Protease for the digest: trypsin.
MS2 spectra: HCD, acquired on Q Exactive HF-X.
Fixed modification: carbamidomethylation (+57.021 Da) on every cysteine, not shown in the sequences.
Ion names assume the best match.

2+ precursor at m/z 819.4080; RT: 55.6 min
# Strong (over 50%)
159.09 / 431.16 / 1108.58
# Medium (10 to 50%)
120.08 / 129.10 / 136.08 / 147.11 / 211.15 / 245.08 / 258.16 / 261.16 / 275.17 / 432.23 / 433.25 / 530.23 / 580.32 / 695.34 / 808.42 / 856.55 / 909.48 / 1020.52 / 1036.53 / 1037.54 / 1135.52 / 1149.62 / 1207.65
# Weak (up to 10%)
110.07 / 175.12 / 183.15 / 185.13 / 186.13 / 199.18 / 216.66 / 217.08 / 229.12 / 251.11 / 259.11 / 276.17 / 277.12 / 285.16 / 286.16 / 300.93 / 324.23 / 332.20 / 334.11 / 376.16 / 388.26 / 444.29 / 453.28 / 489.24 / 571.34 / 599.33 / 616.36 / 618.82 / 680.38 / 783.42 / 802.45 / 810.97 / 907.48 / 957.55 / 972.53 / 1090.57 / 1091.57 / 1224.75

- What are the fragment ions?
  W immonium at 159.09, b_3 at 431.16, y_10 at 1108.58, b_2 at 245.08, y_8 at 909.48, y_9 at 1037.54, y_1-H2O at 129.10, b_4 at 530.23, y_11 at 1207.65, internal-WV-CO at 258.16, y_6 at 695.34, y_4 at 433.25, y_5 at 580.32, y_9-NH3 at 1020.52, F immonium at 120.08, y_1 at 147.11, y_2 at 261.16, a_2 at 217.08, internal-WV at 286.16, y_3 at 332.20, y_10-H2O iso1 at 1091.57, internal-LD at 229.12, y_10-H2O at 1090.57

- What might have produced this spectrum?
  - DEWVAQTLDFTANK (99%)

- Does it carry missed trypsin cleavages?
  It has none.

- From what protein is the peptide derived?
  Quinone oxidoreductase (BTBSAS_160049, A0A1D2L2M9, Brochothrix thermosphacta), residues 194 to 207.

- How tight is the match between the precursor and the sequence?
  Error +17.2 ppm vs. calculated m/z 819.3939.

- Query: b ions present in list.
  b2, b3 and b4.